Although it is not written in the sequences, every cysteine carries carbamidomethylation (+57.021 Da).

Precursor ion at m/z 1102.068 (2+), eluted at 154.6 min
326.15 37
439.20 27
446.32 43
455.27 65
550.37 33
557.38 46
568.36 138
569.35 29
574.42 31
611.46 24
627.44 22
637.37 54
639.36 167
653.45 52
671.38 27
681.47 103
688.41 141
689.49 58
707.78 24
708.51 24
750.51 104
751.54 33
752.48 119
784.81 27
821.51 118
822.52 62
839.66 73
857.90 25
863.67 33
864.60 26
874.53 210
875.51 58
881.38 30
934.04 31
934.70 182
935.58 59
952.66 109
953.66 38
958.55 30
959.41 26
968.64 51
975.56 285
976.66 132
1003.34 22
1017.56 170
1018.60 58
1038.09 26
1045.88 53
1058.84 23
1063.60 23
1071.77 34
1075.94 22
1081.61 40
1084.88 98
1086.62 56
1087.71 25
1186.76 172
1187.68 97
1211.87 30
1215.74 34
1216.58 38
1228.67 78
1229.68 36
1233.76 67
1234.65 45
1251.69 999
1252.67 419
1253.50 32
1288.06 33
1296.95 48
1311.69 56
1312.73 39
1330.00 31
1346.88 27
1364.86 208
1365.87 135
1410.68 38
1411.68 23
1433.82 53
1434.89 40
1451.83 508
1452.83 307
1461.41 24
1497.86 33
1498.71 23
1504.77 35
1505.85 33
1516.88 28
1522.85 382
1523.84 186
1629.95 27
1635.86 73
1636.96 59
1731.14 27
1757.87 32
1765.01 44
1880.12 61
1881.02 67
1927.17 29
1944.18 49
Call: LPLDEIASIFETWNQGELK
Assignment confidence: 0.99
Modified residues: none | Chemical formula: C101H155N23O32 | Monoisotopic mass: 2202.1208 Da | Intensity explained: 74% | Backbone bonds with an ion: 12 of 18 | Protein: 6-phosphogluconate dehydrogenase, NAD(+)-dependent, decarboxylating (gntZ, P12013) | Location: 208-226 | Species: Bacillus subtilis | Precursor neutral mass: 2202.121 Da | Order not shown by the fragments: L1-L3, F10-E11, G16-K19
Annotated peaks:
b(4)	439.20
y(4)	446.32
b(5)-H2O	550.37
y(5)-NH3	557.38
b(5)	568.36
b(5) 13C	569.35
y(5)	574.42
a(6)	653.45
y(6)-NH3	671.38
b(6)	681.47
y(6)	688.41
y(6) 13C	689.49
b(7)	752.48
b(8)-H2O	821.51
b(8)	839.66
y(7)	874.53
y(7) 13C	875.51
b(9)-H2O	934.70
b(9)-H2O 13C	935.58
b(9)	952.66
b(9) 13C	953.66
y(8)-NH3	958.55
y(8)	975.56
y(8) 13C	976.66
b(10)-H2O	1081.61
y(9)-H2O	1086.62
y(9)-H2O 13C	1087.71
b(11)	1228.67
b(11) 13C	1229.68
y(10)-H2O	1233.76
y(10)	1251.69
y(10) 13C	1252.67
b(12)-H2O	1311.69
b(12)-H2O 13C	1312.73
y(11)	1364.86
y(11) 13C	1365.87
y(12)-H2O	1433.82
y(12)-H2O 13C	1434.89
y(12)	1451.83
y(12) 13C	1452.83
b(13)-H2O	1497.86
b(13)-H2O 13C	1498.71
y(13)-H2O	1504.77
y(13)	1522.85
y(13) 13C	1523.84
b(14)	1629.95
y(14)	1635.86
y(14) 13C	1636.96
b(15)	1757.87
y(15)	1765.01
y(16)	1880.12
y(16) 13C	1881.02

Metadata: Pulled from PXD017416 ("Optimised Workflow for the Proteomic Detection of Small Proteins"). Species: Bacillus subtilis subsp. subtilis str. 168. Sample details: strain: 168 trp+; material: cells; extract: trypsin digest; method: LTQ Orbitrap Elite, CID. Protein cleavage by trypsin. The technique used to fragment the peptides was CID. Fragment tolerance: 0.5 m/z.